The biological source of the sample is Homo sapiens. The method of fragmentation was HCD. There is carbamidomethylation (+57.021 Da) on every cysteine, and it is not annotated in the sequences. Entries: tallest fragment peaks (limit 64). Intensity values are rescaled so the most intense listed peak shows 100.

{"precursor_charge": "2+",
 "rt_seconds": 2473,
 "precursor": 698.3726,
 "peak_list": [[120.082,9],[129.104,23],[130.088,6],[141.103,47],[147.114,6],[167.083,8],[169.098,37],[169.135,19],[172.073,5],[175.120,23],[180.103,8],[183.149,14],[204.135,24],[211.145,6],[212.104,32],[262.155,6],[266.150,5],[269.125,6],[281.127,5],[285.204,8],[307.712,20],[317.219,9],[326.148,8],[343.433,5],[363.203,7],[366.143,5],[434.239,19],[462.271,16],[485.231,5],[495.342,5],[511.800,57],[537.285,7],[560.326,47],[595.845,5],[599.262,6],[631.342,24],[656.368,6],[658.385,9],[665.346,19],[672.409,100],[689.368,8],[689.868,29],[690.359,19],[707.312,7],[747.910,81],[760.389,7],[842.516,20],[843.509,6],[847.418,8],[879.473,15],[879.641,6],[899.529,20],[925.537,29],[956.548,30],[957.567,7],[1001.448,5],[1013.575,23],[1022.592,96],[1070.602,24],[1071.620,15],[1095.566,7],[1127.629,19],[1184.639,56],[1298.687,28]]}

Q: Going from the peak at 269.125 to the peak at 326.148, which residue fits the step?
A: Gap of 57.023 observed, consistent with residue mass 57.021 for glycine (G).

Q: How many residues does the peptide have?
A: Number of residues: 16.

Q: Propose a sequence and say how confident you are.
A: PNGGGGGGGLPISTVR, high

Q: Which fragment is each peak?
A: int(GGG) at 172.073; y1 at 175.120; b2 at 212.104; b3 at 269.125; b4 at 326.148; b5-NH3 at 366.143; y4 at 462.271; y6 at 672.409; p-H2O^2 at 689.368; p-NH3^2 at 689.868; b10-NH3 at 707.312; y8 at 842.516; y9 at 899.529; y10 at 956.548; y11 at 1013.575; y12 at 1070.602; y13 at 1127.629; y14 at 1184.639; y15 at 1298.687

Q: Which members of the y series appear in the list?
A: y1, y4, y6, y8, y9, y10, y11, y12, y13, y14 and y15.